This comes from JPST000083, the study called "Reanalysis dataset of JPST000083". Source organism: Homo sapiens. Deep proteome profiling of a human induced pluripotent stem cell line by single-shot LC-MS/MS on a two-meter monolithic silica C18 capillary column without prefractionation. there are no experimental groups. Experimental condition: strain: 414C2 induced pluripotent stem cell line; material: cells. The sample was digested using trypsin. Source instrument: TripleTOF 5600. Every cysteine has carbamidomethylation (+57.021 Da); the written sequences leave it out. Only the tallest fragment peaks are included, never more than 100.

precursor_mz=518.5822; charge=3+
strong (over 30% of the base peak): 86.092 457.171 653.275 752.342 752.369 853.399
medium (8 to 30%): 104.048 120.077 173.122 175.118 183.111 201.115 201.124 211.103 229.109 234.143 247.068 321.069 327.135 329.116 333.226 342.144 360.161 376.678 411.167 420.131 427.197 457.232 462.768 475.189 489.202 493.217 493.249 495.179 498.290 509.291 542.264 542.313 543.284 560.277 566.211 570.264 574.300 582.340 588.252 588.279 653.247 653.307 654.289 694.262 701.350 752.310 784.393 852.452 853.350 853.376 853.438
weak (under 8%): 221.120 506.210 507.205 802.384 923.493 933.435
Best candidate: EVMDLITVCCVSK
Conf.: 0.99
Also possible: -
Modified residues: only the fixed ones; Calculated mass: 1552.7299 Da; Mass error: -3.3 ppm; Explained intensity: 43%; Protein's organism: Homo sapiens; Order not shown by the fragments: E1-M3, C10-V11, S12-K13
Peaks accounted for:
  653.275 y5
  853.399 y7
  752.342 y6
  457.171 b4-H2O
  570.264 b5-H2O
  475.189 b4
  588.279 b5
  493.249 y4
  234.143 y2
  784.393 b7-H2O
  701.350 b6
  201.124 a2
  342.144 b3-H2O
  427.197 y7²⁺
  321.069 CC internal
  360.161 b3
  560.277 a5
  327.135 y5²⁺
  376.678 y6²⁺